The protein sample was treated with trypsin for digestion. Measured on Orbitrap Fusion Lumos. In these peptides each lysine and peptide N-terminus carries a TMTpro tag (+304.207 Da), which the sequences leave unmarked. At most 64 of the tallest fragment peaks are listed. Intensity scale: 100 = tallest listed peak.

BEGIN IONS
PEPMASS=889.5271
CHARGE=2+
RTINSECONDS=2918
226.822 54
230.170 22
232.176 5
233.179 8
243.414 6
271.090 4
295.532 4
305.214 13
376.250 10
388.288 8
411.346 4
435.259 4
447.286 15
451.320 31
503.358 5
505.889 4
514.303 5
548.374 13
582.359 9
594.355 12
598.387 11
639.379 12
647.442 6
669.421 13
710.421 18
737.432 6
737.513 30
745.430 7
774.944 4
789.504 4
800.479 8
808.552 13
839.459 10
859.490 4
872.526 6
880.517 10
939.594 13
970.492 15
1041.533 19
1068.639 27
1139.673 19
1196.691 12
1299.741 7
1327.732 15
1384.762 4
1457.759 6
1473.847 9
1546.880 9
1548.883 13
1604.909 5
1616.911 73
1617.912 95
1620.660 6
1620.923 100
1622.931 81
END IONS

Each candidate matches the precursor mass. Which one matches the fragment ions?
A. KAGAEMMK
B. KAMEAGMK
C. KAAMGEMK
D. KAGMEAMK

Best fit: B
Matched b and y ions by option: 8 for A, 14 for B, 8 for C and 8 for D.

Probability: 0.99
Interpreted peaks: 305.214: intact tag | 451.320: y(1) | 582.359: y(2) | 639.379: y(3) | 710.421: y(4) | 737.513: b(1) | 808.552: b(2) | 839.459: y(5) | 880.517: parent-18^2+ | 939.594: b(3) | 970.492: y(6) | 1041.533: y(7) | 1068.639: b(4) | 1139.673: b(5) | 1196.691: b(6) | 1299.741: a(7) | 1327.732: b(7)